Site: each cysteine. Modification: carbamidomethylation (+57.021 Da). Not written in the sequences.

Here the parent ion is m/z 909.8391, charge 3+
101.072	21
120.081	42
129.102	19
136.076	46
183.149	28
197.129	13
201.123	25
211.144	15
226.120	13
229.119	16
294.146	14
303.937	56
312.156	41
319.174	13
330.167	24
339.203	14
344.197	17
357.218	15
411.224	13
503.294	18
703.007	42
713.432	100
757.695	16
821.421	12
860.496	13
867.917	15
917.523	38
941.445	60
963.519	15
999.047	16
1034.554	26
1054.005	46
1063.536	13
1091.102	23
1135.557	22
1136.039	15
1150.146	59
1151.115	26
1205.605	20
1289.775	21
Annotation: 1150.146: y20^2+, 229.119: b2 +EV, 330.167: b3 +T, 129.102: y1-H2O, 312.156: b3-H2O, 411.224: b4-H2O, 201.123: a2, 344.197: int. PVF, 120.081: imm F, 136.076: imm Y
ID: EVTVPVFYPAEKVWVEVEPVGLLK
Conf.: about even, 60%
Runners-up: none close

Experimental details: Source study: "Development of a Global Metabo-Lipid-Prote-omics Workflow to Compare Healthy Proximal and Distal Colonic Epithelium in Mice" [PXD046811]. Organism(s): Mus musculus. Conditions of this sample: genotype: wild type; health: healthy. Protein cleavage by trypsin. The spectra come from Q Exactive HF-X, and fragmentation was by HCD.